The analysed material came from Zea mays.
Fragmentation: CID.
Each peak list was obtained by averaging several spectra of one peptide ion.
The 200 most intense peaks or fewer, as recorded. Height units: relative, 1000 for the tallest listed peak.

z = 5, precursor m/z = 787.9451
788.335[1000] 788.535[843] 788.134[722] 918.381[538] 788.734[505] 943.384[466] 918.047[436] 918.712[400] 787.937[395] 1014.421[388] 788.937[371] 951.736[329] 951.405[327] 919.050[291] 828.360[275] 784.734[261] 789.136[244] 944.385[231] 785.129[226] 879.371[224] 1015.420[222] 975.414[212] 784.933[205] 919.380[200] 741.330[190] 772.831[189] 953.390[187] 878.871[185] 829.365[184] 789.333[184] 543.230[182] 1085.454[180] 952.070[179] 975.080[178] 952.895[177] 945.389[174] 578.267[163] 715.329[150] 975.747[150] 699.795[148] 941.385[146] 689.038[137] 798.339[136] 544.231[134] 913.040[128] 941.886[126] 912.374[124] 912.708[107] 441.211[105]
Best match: KPSTWDHFC(cam)HTFPDWIADHSNGDVAADSYHMYK [good, 90%]
PTMs: carbamidomethylation on C9 | Formula: C177H239N47O53S2 | Calculated mass: 3934.6893 Da | Intensity explained: 61%
Ion assignments:
| m/z | ion |
|---|---|
| 441.211 | y3 |
| 543.230 | y9++ |
| 578.267 | y4 |
| 715.329 | b6 |
| 741.330 | y5 |
| 772.831 | b12++ |
| 787.937 | precursor^5 |
| 788.134 | precursor^5 iso1 |
| 788.335 | precursor^5 iso2 |
| 788.535 | precursor^5 iso3 |
| 828.360 | y6 |
| 829.365 | y6 iso1 |
| 878.871 | b14++ |
| 879.371 | b14++ iso1 |
| 918.047 | b23+++ |
| 918.381 | b23+++ iso1 |
| 918.712 | b23+++ iso2 |
| 919.050 | b23+++ iso3 |
| 943.384 | y7 |
| 944.385 | y7 iso1 |
| 945.389 | y7 iso2 |
| 1014.421 | y8 |
| 1015.420 | y8 iso1 |
| 1085.454 | y9 |